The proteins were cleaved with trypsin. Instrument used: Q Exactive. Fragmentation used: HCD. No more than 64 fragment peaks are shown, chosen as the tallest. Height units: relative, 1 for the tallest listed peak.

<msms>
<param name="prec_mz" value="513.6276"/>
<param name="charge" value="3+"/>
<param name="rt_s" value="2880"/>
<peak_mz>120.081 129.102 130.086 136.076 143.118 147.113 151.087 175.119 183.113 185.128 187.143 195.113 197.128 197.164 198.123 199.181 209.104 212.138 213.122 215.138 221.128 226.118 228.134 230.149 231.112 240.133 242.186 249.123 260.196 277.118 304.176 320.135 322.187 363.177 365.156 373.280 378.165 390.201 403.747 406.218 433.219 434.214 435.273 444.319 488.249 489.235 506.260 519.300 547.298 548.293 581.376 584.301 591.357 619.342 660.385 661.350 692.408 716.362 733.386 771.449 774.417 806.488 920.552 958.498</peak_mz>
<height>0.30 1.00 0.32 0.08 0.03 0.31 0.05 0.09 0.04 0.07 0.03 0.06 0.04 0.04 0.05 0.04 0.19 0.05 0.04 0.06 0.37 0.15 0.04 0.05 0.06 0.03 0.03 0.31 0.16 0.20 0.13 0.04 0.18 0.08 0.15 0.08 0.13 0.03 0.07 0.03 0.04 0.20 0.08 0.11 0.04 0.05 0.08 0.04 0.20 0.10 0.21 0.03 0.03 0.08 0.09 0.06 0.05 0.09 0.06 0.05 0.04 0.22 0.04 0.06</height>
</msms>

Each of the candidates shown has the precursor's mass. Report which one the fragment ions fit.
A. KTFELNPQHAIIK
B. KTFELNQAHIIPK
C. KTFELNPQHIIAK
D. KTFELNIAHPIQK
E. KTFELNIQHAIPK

A fits best. Number of matched b and y ions: 13 for A, 7 for B, 11 for C, 7 for D and 7 for E.

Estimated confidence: 99%
Annotation: 147.113 = y1; 260.196 = y2; 373.280 = y3; 187.143 = y3++; 444.319 = y4; 581.376 = y5; 806.488 = y7; 403.747 = y7++; 230.149 = b2; 506.260 = b4; 619.342 = b5; 733.386 = b6; 958.498 = b8; 129.102 = y1-H2O; 130.086 = y1-NH3; 242.186 = y2-H2O; 692.408 = y6-NH3; 212.138 = b2-H2O; 213.122 = b2-NH3; 488.249 = b4-H2O; 489.235 = b4-NH3; 716.362 = b6-NH3; 322.187 = int(HAI); 363.177 = int(PQH); 378.165 = int(TFE); 390.201 = int(FEL); 434.214 = int(PQHA); 435.273 = int(HAII); 547.298 = int(PQHAI); 660.385 = int(PQHAII); 120.081 = Imm-F